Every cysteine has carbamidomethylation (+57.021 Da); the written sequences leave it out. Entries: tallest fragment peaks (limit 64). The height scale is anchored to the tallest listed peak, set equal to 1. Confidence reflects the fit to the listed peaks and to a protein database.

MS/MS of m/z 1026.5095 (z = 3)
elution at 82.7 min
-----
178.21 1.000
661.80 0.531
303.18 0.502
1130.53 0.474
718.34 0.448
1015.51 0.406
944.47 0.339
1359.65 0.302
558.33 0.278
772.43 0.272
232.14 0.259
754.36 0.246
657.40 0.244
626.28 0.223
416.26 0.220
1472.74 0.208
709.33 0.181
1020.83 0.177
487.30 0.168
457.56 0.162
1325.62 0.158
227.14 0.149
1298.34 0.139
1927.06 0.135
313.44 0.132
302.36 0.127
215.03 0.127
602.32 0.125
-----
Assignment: ANPWLADHMSQALAVLTQDAGDDVAALAGR [firm, 99%]
Chemical formula: C132H209N39O44S | Bond coverage: 15 of 29 | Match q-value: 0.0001 | From protein: Hydrolase (MSMEG_6112, A0R595) | Precursor neutral mass: 3076.507 Da
Matched peaks: 232.14 y_2, 303.18 y_3, 416.26 y_4, 487.30 y_5, 558.33 y_6, 626.28 b_11++, 657.40 y_7, 661.80 b_12++, 709.33 b_13-H2O++, 718.34 b_13++, 772.43 y_8, 944.47 y_10, 1015.51 y_11, 1020.83 prec-NH3+++, 1130.53 y_12, 1359.65 y_14, 1472.74 y_15

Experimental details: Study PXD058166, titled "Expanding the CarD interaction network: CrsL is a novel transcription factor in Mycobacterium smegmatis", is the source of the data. The sample analysed here came from Mycolicibacterium smegmatis. FLAG pull-downs were used to find interaction partners of the essential transcription factor CarD and of ApeB in Mycobacterium smegmatis. Eluates from CarD-FLAG, ApeB-FLAG and untagged wild-type strains were analysed at exponential and stationary growth phase, one run each. Recorded for this sample: material: cells; genotype: ApeB-FLAG; treatment: anhydrotetracycline induction; dose: 10 ng/mL anhydrotetracycline; time: stationary phase (24 h); medium: Middlebrook 7H9 with 0.2% glycerol and 0.05% Tween 80; extract: anti-FLAG immunoprecipitation eluate. Proteins were proteolysed with trypsin. The peptide ions were fragmented by HCD; the mass spectrometer was Orbitrap Fusion Lumos.